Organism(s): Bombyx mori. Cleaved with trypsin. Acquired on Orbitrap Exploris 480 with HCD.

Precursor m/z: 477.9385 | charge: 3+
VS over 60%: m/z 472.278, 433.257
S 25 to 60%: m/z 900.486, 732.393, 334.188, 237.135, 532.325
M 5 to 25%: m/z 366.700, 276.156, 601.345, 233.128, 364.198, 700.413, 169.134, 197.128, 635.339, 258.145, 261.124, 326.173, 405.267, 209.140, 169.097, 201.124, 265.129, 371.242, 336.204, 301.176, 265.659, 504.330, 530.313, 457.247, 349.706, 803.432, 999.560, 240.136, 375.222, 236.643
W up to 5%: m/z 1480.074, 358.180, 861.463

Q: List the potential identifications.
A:
1. VPVHVPAPYPVEK - confident, 99%

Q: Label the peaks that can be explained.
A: y2 +EK 276.156 | y3 +V 375.222 | y4 +P 472.278 | y4^2+ 236.643 | y5 +Y 635.339 | y6 +P 732.393 | y6^2+ 366.700 | y7 +A 803.432 | y8 +P 900.486 | y9 +V 999.560 | b2 +VP 197.128 | b4 +VH 433.257 | b5 +V 532.325 | b7 +PA 700.413 | y2-H2O 258.145 | a2 169.134 | a5 504.330 | int PA 169.097 | int VH-CO 209.140 | int PY-CO 233.128 | int VH 237.135 | int PY 261.124 | int PVE 326.173 | int PVH 334.188 | int VHV 336.204 | int PYP 358.180 | int PYPV 457.247 | int PVHVP 530.313 | int PVHVPA 601.345

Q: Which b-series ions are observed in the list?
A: b2, b4, b5 and b7.

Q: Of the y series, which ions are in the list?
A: y2, y3, y4, y5, y6, y7, y8 and y9.

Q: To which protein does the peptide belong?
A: Putative cuticle protein (BmorCPG13, C0H6E0), residues 143 to 155.